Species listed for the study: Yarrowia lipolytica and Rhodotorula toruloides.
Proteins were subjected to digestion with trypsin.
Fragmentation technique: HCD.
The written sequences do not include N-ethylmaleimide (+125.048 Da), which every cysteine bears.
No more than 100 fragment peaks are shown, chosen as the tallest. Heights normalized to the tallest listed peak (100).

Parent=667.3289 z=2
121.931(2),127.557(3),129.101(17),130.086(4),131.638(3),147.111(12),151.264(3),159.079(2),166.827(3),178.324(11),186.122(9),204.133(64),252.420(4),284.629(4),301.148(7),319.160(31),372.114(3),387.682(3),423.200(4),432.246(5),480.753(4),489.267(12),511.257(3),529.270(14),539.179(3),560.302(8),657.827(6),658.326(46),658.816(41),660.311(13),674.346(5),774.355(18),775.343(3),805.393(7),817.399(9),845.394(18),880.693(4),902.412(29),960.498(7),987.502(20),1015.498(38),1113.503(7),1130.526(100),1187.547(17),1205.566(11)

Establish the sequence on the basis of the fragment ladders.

The precursor sits at m/z 667.3289 with charge 2+, so the neutral mass is 1332.643 Da.

y ions, from the C-terminus, starting at water plus a proton (19.018):
y1 147.111: +128.093 = K
y2 204.133: +57.022 = G
y3 319.160: +115.027 = D
y4 432.246: +113.086 = L/I
y5 489.267: +57.021 = G
y6 560.302: +71.035 = A
y7 674.346: +114.044 = N
y8 805.393: +131.047 = M
MH+ - last y ion: 528.26 = a gap (residues unknown)

b ions in order from the N-terminus, measured from a proton (1.007):
b? 529.270: +528.263 = a gap (residues unknown)
b? 660.311: +131.041 = M
b? 774.355: +114.044 = N
b? 845.394: +71.039 = A
b? 902.412: +57.018 = G
b? 1015.498: +113.086 = L/I
b? 1130.526: +115.028 = D
b? 1187.547: +57.021 = G
The whole peptide (MH+ - H2O) lies 128.09 above the last b ion, matching K

These singly charged ions give only part of the sequence: <528.263>MNAGLDGK. Mass does not tell L from I, so L stands for either.

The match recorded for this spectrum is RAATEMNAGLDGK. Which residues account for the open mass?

The gap of 528.263 is RAATE, calculated 528.266.
The whole peptide comes to 1332.646 Da, against 1332.643 measured.

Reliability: 0.99
Fragment ions:
m/z 1130.526: b11
m/z 204.133: y2
m/z 658.326: precursor-H2O^2+
m/z 658.816: precursor-NH3^2+
m/z 1015.498: b10
m/z 319.160: y3
m/z 902.412: b9
m/z 987.502: a10
m/z 774.355: b7
m/z 845.394: b8
m/z 1187.547: b12
m/z 129.101: y1-H2O
m/z 529.270: b5
m/z 660.311: b6
m/z 147.111: y1
m/z 489.267: y5
m/z 817.399: a8
m/z 186.122: y2-H2O
m/z 560.302: y6
m/z 301.148: y3-H2O
m/z 805.393: y8
m/z 1113.503: b11-NH3
m/z 432.246: y4
m/z 674.346: y7
m/z 130.086: y1-NH3
m/z 423.200: b8^2+
m/z 511.257: b5-H2O
m/z 387.682: b7^2+